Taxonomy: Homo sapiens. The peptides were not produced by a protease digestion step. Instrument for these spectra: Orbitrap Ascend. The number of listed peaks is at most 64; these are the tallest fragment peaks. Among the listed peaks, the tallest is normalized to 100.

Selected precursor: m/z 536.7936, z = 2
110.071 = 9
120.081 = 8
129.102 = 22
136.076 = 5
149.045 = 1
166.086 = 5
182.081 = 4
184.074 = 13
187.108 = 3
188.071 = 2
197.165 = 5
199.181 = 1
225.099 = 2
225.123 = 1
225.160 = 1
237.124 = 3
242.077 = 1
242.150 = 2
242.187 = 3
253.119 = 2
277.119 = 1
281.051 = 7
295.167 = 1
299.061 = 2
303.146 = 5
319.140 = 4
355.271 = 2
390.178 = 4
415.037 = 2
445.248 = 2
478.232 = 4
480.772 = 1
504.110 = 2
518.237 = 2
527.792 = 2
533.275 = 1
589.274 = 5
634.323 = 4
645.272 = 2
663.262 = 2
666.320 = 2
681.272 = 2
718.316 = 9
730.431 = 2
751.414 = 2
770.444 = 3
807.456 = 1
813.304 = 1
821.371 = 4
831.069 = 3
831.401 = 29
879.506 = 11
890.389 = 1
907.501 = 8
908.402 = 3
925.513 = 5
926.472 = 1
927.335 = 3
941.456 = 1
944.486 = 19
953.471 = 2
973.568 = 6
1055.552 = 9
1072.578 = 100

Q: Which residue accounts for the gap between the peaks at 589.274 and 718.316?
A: Spacing 129.042 -> glutamate (E), residue mass 129.043.

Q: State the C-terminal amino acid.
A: That is phenylalanine (F).

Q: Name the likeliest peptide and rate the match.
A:
  KLLEAQSHF	99%

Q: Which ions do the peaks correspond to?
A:
m/z 1072.578: prec
m/z 831.401: y7
m/z 944.486: y8
m/z 879.506: a8
m/z 110.071: Imm-H
m/z 718.316: y6
m/z 120.081: Imm-F
m/z 907.501: b8
m/z 303.146: y2
m/z 589.274: y5
m/z 166.086: y1
m/z 390.178: y3
m/z 770.444: b7
m/z 242.187: b2
m/z 355.271: b3
m/z 445.248: b8-18^2
m/z 518.237: y4
m/z 527.792: prec-18^2
m/z 926.472: y8-18
m/z 225.160: b2-17

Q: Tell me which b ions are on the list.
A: b2, b3, b7 and b8.

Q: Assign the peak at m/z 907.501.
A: The ion b8 gives the peak at m/z 907.501; it corresponds to the first 8 residues (KLLEAQSH), charge 1+.

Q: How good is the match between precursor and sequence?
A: +1.3 ppm, based on a calculated m/z of 536.7929.

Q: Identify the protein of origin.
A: Spectrin alpha chain, non-erythrocytic 1 (SPTAN1, Q13813), residues 2078 to 2086.